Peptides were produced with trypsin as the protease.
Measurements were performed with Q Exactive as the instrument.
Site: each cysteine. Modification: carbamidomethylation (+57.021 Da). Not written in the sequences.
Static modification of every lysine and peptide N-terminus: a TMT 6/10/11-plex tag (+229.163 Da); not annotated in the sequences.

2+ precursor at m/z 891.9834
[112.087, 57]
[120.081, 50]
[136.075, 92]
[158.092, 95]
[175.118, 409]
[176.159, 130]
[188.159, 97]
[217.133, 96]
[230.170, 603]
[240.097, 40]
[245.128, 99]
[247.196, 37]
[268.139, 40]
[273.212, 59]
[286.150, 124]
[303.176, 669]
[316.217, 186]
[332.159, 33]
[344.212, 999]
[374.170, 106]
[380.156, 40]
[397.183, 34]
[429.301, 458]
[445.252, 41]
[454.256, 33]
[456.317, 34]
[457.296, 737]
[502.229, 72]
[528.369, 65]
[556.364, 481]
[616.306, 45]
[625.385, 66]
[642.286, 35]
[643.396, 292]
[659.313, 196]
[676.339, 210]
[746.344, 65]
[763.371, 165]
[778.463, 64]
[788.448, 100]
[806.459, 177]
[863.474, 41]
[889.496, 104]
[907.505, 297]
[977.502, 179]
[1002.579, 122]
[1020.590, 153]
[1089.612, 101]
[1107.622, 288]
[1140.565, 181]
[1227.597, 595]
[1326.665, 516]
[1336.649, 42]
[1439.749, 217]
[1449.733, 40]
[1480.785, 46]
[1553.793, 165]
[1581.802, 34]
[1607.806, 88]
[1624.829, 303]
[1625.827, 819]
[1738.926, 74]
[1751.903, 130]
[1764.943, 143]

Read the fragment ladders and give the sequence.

Precursor neutral mass is 1781.952 Da (m/z 891.9834, charge state 2+).

From the C-terminus, the y series, with water plus one proton (19.018) as its origin:
y1 175.118: +156.100 = R
y2 303.176: +128.058 = Q
y? 676.339: +373.163 = an open gap
y? 763.371: +87.032 = S
y? 977.502: +214.131 = tentatively L/I + T, order unknown
y? 1140.565: +163.063 = Y
y? 1227.597: +87.032 = S
y? 1326.665: +99.068 = V
y? 1439.749: +113.084 = L/I
The whole peptide (MH+) lies 343.21 above the last y ion, matching N with the terminal +229.16

Series: b; read from: N-terminus; start: a proton (1.007):
b1 344.212: +343.205 = N with the terminal +229.16
b2 457.296: +113.084 = L/I
b3 556.364: +99.068 = V
b4 643.396: +87.032 = S
b5 806.459: +163.063 = Y
b6 907.505: +101.046 = T
b7 1020.590: +113.085 = L/I
b8 1107.622: +87.032 = S
b? 1480.785: +373.163 = an open gap
Last b -> MH+ - H2O (whole peptide): 284.16 = tentatively Q + R, order unknown

From these steps alone: NLVSYTLS<373.163>QR. Leu and Ile weigh the same, so both are written L.

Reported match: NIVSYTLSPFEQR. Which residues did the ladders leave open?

- PFE: calculated 373.164, observed 373.163
Total: 1781.951 Da calculated, 1781.952 Da from the precursor.

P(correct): 99%
Fragment matches:
mz,ion
112.087,imm. R-NH3
120.081,imm. F
136.075,imm. Y
158.092,y1-NH3
175.118,y1
217.133,int PF-CO
230.170,cleaved tag
245.128,int PF
286.150,y2-NH3
303.176,y2
316.217,a1
332.159,int SPF
344.212,b1
374.170,int PFE
429.301,a2
457.296,b2
502.229,int PFEQ
528.369,a3
556.364,b3
625.385,b4-H2O
643.396,b4
659.313,y5-NH3
676.339,y5
746.344,y6-NH3
763.371,y6
778.463,a5
788.448,b5-H2O
806.459,b5
889.496,b6-H2O
907.505,b6
977.502,y8
1002.579,b7-H2O
1020.590,b7
1089.612,b8-H2O
1107.622,b8
1140.565,y9
1227.597,y10
1326.665,y11
1439.749,y12
1480.785,b11